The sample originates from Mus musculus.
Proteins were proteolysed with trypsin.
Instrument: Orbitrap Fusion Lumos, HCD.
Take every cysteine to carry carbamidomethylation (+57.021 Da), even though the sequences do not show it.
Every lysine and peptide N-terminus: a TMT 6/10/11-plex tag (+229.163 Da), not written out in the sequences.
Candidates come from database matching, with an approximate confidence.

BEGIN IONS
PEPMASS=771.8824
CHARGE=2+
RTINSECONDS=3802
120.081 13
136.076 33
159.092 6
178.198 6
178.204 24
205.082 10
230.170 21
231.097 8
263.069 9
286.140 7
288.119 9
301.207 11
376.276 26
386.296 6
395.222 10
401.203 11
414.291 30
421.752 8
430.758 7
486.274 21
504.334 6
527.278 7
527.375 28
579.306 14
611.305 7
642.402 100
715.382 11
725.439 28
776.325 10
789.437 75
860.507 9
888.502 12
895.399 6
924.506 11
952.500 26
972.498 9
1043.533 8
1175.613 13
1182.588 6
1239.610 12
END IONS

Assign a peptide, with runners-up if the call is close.
AIIDM(ox)YTEGVAD
How sure: high
Next best: none in contention

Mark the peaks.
{"136.076": "immonium Y", "205.082": "y2", "230.170": "whole tag", "231.097": "TE internal", "263.069": "DM(ox) internal", "286.140": "y3-18", "288.119": "TEG internal", "301.207": "b1", "386.296": "a2", "414.291": "b2", "527.375": "b3", "642.402": "b4", "725.439": "b5-64", "789.437": "b5", "888.502": "b6-64", "924.506": "a6", "952.500": "b6", "1175.613": "b9-64", "1182.588": "b8", "1239.610": "b9"}

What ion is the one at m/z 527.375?
The signal at m/z 527.375 is annotated b3: the first 3 residues (AII), charge 1+.

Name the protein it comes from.
Glutathione S-transferase A3 (Gsta3, P30115), residues 90 to 101.

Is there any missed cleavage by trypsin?
No missed sites.